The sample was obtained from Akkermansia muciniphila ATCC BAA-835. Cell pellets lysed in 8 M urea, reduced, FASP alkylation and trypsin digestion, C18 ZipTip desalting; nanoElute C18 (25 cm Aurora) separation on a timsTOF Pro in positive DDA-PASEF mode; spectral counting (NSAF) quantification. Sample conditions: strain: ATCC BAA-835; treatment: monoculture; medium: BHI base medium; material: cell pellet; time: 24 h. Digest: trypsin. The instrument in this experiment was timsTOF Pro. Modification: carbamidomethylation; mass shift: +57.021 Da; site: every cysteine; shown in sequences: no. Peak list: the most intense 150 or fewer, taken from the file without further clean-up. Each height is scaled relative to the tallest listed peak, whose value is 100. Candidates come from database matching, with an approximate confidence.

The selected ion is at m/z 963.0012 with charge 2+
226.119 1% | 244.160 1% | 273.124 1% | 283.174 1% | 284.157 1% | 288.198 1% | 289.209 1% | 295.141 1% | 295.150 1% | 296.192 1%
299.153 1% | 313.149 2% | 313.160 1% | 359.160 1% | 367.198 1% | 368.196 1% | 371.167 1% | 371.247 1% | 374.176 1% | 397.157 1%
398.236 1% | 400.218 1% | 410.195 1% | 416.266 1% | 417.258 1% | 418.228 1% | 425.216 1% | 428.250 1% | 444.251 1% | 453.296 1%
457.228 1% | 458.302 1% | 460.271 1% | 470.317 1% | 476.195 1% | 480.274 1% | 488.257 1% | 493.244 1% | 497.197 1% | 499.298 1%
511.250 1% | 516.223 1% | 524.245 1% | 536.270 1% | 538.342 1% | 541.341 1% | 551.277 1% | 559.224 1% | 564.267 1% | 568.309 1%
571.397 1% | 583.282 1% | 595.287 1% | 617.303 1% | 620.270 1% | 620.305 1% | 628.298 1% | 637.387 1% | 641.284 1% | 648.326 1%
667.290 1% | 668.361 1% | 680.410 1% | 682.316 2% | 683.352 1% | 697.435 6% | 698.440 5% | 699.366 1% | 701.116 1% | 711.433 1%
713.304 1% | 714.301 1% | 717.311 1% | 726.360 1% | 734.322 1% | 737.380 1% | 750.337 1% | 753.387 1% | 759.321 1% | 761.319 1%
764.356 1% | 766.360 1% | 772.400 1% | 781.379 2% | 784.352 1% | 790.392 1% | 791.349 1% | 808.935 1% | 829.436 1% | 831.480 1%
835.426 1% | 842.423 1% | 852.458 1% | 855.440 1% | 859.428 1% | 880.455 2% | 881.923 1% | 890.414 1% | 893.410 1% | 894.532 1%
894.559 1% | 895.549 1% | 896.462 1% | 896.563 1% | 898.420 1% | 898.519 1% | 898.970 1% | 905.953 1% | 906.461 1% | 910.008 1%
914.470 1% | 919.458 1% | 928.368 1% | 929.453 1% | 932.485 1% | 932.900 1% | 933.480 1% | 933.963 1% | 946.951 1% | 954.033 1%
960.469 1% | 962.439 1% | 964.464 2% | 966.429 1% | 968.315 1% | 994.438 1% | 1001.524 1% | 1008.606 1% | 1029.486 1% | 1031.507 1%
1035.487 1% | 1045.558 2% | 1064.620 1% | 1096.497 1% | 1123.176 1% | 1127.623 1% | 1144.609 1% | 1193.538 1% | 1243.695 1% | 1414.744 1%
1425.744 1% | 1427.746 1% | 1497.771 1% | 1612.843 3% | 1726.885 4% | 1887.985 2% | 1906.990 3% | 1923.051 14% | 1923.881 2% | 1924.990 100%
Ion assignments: 288.198 = y2; 458.302 = y4; 571.397 = y5; 1045.558 = y9; 1144.609 = y10; 1243.695 = y11; 1414.744 = y13; 1612.843 = y15; 1726.885 = y16; 914.470 = y17^2+; 313.149 = b3; 410.195 = b4; 511.250 = b5; 682.316 = b7; 781.379 = b8; 880.455 = b9; 699.366 = y13-NH3^2+; 1497.771 = y14-H2O; 855.440 = y16-NH3^2+; 905.953 = y17-NH3^2+; 295.141 = b3-H2O; 493.244 = b5-H2O; 764.356 = b8-NH3; 753.387 = a8; 852.458 = a9; 1924.990 = parent; 906.461 = y17-NH3^2+ M+1
Possible peptides: {"PTNPTGNVVTDEELGLLR": 0.90}
Modified residues: none; Elemental formula: C82H137N23O30; Share of listed intensity explained: 64%; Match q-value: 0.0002; Source protein: Aminotransferase class I and II (Amuc_1487, B2UL36); Position in protein: 192-209; Measured neutral mass: 1923.988 Da; Stretches of unproven order: G6-N7, T10-E13, G15-L16, L17-R18